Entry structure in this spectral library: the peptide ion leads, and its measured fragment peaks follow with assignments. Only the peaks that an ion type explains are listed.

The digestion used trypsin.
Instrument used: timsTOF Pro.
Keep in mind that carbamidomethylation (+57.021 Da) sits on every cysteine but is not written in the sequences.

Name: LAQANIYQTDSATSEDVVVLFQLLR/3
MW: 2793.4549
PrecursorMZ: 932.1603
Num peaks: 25
401.286 12 y3
431.176 7 internal SEDV
433.154 6 internal TSED
481.235 5 b5-NH3
498.264 8 b5
529.345 19 y4
594.323 18 b6-NH3
611.348 37 b6
676.413 86 y5
757.385 6 b7-NH3
774.414 24 b7
789.495 81 y6
888.565 100 y7
902.470 17 b8
987.632 59 y8
1086.695 11 y9
1118.547 14 b10
1201.723 12 y10
1258.602 17 b12-H2O
1276.613 7 b12
1417.806 5 y12
1446.681 14 b14-H2O
1690.755 18 b16-H2O
1807.831 22 b17
1906.898 14 b18
Chance of being right: 99%

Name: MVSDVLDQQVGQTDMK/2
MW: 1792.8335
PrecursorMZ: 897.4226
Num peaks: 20
302.132 9 internal VSD
393.179 7 y3
433.173 40 b4
494.225 22 y4
504.246 15 a5
532.242 34 b5
622.285 20 y5
645.326 27 b6
679.307 100 y6
760.354 23 b7
778.374 57 y7
906.432 25 y8
1016.463 11 b9
1017.472 13 y9-NH3
1034.489 29 y9
1115.537 17 b10
1149.517 67 y10
1262.602 59 y11
1361.677 24 y12
1563.729 29 y14
Chance of being right: 99%

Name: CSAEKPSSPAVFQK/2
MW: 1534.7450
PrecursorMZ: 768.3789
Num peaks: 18
258.147 2 y2-NH3
301.092 1 b3-H2O
422.238 3 y3
448.148 6 b4
508.225 3 b10^2
521.305 1 y4
576.240 3 b5
644.848 3 y12^2
688.370 2 y13^2
689.399 6 y6
695.326 2 b13^2
759.370 3 p-H2O^2
960.513 18 y9
1088.610 2 y10
1114.518 6 b11
1261.587 3 b12
1375.720 3 y13
1535.748 100 p
Chance of being right: 99%